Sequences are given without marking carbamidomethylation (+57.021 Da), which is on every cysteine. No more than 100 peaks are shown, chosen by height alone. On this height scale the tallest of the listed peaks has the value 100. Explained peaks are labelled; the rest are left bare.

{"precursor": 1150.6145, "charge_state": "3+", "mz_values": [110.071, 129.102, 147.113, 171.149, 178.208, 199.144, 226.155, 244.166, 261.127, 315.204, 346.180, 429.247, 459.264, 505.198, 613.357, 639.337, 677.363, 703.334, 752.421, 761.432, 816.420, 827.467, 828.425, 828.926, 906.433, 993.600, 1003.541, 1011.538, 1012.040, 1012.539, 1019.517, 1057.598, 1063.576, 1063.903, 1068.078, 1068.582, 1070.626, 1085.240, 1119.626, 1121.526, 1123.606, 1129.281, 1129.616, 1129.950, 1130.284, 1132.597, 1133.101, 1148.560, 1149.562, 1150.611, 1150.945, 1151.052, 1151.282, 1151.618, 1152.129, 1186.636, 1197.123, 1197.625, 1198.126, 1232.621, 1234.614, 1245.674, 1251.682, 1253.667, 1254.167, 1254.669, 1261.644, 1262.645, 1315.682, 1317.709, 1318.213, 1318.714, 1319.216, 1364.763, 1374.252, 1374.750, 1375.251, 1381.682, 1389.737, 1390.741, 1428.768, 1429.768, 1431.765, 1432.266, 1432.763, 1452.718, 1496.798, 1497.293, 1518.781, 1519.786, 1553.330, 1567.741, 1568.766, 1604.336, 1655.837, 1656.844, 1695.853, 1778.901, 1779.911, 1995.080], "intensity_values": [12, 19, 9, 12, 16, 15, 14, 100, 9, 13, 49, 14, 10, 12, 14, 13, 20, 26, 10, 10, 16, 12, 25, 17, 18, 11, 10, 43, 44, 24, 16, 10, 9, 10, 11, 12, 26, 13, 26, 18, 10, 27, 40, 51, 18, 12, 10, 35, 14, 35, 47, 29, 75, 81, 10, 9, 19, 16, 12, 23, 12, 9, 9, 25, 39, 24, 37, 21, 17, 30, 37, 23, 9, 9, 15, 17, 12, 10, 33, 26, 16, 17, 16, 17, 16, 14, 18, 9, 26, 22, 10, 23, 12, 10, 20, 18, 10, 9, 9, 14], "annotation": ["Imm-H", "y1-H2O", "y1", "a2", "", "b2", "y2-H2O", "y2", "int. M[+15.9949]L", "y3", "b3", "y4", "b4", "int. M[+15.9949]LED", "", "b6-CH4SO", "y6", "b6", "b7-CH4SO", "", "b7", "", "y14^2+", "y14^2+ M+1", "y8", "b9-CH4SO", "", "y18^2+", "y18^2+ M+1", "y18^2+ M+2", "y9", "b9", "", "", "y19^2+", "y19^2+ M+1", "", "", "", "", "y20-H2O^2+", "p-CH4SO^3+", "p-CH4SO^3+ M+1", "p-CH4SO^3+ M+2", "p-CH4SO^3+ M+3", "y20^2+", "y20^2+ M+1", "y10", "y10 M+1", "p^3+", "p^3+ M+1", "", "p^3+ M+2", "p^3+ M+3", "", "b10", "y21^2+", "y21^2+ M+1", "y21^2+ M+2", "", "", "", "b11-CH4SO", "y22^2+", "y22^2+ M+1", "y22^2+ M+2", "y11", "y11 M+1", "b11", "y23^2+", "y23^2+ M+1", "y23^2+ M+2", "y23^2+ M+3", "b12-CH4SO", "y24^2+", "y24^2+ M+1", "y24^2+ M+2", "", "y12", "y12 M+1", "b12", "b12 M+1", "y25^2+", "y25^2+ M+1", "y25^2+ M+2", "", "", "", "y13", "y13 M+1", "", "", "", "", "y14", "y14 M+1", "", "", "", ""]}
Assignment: VVM[+15.9949]LEDIKLEEIPGIVHEKIEINDFTNAPK - confident
Monoisotopic mass: 3448.8164 Da
Precursor mass error: +1.5 ppm
Bond coverage: 23 of 29

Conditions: The sample derives from Borreliella burgdorferi. The sample: run type: fraction series; strain: B31-5A4; extract: total proteome, high pH reversed-phase fractionation; fraction: fraction 6.